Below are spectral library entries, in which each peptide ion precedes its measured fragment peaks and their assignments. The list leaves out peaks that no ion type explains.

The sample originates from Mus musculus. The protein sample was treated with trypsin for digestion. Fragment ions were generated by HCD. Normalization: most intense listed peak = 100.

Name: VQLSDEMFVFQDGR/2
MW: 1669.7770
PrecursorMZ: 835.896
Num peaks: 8
228.134 94 b2+
232.141 57 y2+
622.293 51 y5+
721.359 54 y6+
868.428 67 y7+
999.486 70 y8+
1330.578 100 y11+
1443.648 91 y12+
ID confidence: almost certain, 99%